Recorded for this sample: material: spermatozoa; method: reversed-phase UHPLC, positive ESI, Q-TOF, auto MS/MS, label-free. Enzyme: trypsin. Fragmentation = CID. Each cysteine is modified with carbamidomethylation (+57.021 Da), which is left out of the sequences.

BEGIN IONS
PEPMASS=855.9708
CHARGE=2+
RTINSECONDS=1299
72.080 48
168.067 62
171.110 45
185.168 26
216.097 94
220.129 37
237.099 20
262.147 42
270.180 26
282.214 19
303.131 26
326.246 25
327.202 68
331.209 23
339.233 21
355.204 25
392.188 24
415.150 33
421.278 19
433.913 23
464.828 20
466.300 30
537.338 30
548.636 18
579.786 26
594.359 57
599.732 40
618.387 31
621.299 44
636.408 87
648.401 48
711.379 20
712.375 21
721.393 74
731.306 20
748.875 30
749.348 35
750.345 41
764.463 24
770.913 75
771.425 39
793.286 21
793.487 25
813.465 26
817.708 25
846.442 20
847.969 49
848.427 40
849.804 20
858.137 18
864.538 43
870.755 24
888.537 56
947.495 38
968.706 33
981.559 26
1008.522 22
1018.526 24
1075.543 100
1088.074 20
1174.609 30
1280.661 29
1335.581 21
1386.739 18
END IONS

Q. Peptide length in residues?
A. Length: 18 residues.

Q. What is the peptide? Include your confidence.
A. AVVGPLVGAVVQGTNSSR - high

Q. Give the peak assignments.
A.
* 72.080 = V immonium
* 171.110 = b2
* 262.147 = y2
* 270.180 = b3
* 303.131 = int. TNS
* 327.202 = b4
* 537.338 = b6
* 618.387 = b7-H2O
* 621.299 = y6
* 636.408 = b7
* 712.375 = y15-H2O 2+
* 721.393 = y15 2+
* 749.348 = y7
* 764.463 = b9
* 770.913 = y16 2+
* 848.427 = y8
* 947.495 = y9
* 1018.526 = y10
* 1075.543 = y11
* 1174.609 = y12